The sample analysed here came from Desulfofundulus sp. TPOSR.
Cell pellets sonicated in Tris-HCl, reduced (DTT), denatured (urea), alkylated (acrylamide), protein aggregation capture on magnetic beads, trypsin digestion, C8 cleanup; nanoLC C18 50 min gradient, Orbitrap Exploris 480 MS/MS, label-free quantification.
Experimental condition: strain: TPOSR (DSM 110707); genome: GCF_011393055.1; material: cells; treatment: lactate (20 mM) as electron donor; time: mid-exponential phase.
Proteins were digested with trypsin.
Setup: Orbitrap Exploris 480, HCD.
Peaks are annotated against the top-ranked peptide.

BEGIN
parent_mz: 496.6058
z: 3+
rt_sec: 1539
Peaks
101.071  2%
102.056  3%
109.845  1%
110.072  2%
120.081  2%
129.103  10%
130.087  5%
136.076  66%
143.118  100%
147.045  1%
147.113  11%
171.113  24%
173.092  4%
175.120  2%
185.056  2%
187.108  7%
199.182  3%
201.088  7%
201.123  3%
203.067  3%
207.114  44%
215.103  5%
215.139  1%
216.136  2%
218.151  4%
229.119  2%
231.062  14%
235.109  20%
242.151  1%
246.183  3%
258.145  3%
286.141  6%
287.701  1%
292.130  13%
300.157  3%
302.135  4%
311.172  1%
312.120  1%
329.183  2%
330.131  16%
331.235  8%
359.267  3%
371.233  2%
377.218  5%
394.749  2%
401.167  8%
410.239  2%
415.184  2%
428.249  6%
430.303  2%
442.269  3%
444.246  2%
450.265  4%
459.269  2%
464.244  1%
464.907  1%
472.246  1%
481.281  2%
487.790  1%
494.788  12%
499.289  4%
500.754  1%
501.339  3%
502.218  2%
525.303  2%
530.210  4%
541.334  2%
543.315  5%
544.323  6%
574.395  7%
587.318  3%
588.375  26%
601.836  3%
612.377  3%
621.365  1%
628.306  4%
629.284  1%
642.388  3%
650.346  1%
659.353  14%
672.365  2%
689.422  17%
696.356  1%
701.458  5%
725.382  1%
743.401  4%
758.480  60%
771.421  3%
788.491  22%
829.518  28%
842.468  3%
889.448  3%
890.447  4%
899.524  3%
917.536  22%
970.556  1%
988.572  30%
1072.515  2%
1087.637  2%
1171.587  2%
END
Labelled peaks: 147.113: y1 | 246.183: y2 | 359.267: y3 | 574.395: y5 | 287.701: y5(2+) | 689.422: y6 | 788.491: y7 | 394.749: y7(2+) | 917.536: y8 | 459.269: y8(2+) | 988.572: y9 | 494.788: y9(2+) | 1087.637: y10 | 544.323: y10(2+) | 601.836: y11(2+) | 659.353: y12(2+) | 171.113: b2 | 286.141: b3 | 401.167: b4 | 129.103: y1-H2O | 130.087: y1-NH3 | 899.524: y8-H2O | 450.265: y8-H2O(2+) | 970.556: y9-H2O | 650.346: y12-H2O(2+) | 143.118: a2 | 258.145: a3 | 300.157: internal VAE | 302.135: internal VDS | 330.131: internal DDV | 415.184: internal DVAE | 444.246: internal DSKL | 102.056: imm. E
Putative peptide: GLDDVAEVDSKLVK
How sure: 0.99
Alternatives: none close
Mods: none | Formula: C64H110N16O24 | Monoisotopic mass: 1486.7879 Da | Precursor error: +5.2 ppm | Cleavages seen: 11 of 13
Apparently also in the isolation window: YAGISAVLAK/2 at m/z 496.79, with 218.151: y2 | 235.109: b2 | 292.130: b3 | 331.235: y3 | 430.303: y4 | 501.339: y5 | 588.375: y6 | 701.458: y7 | 758.480: y8 | 829.518: y9